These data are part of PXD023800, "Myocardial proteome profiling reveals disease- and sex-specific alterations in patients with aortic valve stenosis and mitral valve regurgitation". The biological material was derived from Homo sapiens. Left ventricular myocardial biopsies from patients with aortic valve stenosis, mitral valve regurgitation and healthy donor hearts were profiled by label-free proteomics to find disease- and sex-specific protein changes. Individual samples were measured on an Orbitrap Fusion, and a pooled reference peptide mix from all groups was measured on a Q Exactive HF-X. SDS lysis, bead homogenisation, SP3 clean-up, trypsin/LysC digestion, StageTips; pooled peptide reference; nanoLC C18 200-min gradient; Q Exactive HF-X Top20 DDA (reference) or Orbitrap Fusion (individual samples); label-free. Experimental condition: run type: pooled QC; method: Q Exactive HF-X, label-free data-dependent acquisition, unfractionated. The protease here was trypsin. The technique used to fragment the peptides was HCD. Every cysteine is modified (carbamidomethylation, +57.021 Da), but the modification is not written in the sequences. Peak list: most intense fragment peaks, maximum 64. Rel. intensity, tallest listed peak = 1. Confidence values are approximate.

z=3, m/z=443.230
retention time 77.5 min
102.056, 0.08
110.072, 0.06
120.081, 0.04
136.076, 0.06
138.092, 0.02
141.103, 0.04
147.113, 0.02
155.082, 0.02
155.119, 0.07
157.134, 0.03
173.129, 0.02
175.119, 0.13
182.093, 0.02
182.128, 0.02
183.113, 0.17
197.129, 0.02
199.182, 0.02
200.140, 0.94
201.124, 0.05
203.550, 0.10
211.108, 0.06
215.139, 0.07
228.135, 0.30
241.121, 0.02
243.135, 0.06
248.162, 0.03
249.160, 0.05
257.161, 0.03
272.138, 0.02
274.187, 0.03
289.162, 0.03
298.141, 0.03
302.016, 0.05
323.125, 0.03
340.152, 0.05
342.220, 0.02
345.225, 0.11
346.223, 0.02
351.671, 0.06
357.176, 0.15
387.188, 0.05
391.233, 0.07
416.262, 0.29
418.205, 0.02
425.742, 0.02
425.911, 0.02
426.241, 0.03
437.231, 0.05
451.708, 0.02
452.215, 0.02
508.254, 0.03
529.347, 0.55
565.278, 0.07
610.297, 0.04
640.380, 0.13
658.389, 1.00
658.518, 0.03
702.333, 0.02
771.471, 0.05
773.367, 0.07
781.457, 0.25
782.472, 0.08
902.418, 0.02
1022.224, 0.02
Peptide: QALIEAHFENR
Assignment confidence: 0.90
Modifications: none | Molecular formula: C58H90N18O18 | Monoisotopic mass: 1326.6680 Da | Share of listed intensity explained: 13% | Source protein: Troponin T, cardiac muscle (TNNT2, P45379) | Protein's organism: Homo sapiens | Residues whose order the peaks leave open: Q1-L3
Labelled peaks: 102.06 imm E, 110.07 imm H, 120.08 imm F, 175.12 y1, 182.09 b2-H2O, 272.14 y2-NH3, 289.16 y2, 351.67 y5²⁺, 387.19 y6²⁺, 418.21 y3, 437.23 parent-H2O³⁺, 451.71 y7²⁺, 508.25 y8²⁺, 565.28 y4, 702.33 y5, 773.37 y6, 902.42 y7